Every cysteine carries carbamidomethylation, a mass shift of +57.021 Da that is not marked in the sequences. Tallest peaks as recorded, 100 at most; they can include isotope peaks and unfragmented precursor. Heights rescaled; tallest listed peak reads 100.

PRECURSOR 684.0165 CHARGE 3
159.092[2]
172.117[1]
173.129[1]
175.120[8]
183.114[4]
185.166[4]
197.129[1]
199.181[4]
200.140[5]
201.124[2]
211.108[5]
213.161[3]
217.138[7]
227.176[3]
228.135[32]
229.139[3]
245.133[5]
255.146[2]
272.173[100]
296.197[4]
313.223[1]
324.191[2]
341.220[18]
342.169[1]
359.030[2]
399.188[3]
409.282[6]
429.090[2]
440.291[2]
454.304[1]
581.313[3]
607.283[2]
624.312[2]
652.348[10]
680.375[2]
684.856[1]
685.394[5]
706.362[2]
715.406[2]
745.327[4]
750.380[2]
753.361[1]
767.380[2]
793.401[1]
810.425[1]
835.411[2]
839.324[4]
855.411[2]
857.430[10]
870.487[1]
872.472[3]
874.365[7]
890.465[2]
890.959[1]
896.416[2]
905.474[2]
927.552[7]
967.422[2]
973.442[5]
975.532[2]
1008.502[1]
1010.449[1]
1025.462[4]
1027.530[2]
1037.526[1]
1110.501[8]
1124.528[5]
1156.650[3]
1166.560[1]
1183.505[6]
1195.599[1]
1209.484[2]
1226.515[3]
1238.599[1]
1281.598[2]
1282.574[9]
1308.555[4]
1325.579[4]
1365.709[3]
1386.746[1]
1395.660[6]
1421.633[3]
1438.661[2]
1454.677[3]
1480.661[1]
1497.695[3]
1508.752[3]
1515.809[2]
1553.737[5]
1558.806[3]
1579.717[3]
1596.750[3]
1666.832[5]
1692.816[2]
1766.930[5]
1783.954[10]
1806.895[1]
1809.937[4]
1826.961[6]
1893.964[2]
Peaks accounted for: 159.092 [immonium W] | 173.129 [internal VT-28] | 175.120 [y1] | 183.114 [internal VT-18] | 185.166 [internal LV-28] | 199.181 [internal LL-28] | 200.140 [a2] | 201.124 [internal VT] | 211.108 [b2-17] | 213.161 [internal LV] | 227.176 [internal LL] | 228.135 [b2] | 229.139 [b2 iso1] | 255.146 [y2-17] | 272.173 [y2] | 313.223 [a3] | 324.191 [b3-17] | 341.220 [b3] | 440.291 [internal NLLV] | 454.304 [b4] | 745.327 [y6] | 855.411 [y14^2] | 874.365 [y7] | 973.442 [y8] | 1110.501 [y9] | 1281.598 [y10] | 1480.661 [y12-17] | 1579.717 [y13-17] | 1596.750 [y13] | 1692.816 [y14-17]
Top candidate: LNLLVTDK[+43.0058]HVEGWDDPR, probability 0.85
PTMs: carbamylation on K8
Molecular formula: C90H140N26O29
Monoisotopic mass: 2049.0280 Da
Precursor mass error: -0.1 ppm
Backbone bonds with an ion: 10 of 16

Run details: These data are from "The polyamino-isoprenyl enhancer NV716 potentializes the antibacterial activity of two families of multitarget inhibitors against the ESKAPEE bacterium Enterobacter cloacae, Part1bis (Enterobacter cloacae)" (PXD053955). Organism of origin: Enterobacter cloacae. Proteins were subjected to digestion with trypsin. Instrument = Q Exactive Plus. Where isotope peaks gave a fragment's charge, it was converted to its singly charged m/z.